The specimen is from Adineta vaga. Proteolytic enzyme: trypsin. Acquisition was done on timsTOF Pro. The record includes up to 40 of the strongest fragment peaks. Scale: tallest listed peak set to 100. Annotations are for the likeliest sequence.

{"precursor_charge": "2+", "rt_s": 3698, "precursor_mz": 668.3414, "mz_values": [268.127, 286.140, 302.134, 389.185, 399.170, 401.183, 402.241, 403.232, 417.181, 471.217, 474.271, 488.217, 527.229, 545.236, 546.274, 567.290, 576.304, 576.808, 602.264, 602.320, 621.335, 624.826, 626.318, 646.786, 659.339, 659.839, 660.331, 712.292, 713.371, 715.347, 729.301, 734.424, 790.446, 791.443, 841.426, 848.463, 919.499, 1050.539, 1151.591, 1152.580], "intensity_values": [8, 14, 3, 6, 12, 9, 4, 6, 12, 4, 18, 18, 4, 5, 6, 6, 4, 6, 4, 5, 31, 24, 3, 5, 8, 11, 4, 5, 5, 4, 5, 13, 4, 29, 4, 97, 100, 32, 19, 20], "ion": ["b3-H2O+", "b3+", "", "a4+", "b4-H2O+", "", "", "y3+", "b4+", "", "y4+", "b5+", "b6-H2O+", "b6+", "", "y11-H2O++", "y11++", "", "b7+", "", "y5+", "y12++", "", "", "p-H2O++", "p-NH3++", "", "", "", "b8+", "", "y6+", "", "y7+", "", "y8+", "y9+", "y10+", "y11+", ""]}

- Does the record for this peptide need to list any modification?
  No, none.

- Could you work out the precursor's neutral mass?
  The calculation (m/z − 1.00728) × 2 returns 1334.668 Da.

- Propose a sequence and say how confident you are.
  SPTMAGGLFAIDR (very high)

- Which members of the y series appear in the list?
  y3, y4, y5, y6, y7, y8, y9, y10, y11 and y12.

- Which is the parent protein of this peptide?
  Polypeptide N-acetylgalactosaminyltransferase (EDS130_LOCUS11830, A0A814CDY0, Adineta ricciae), residues 353 to 365 (not unique: other genes encoding it, 15).

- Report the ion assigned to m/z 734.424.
  m/z 734.424 represents y6+, namely the last 6 residues (LFAIDR), charge 1+.

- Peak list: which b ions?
  b3, b4, b5, b6, b7 and b8.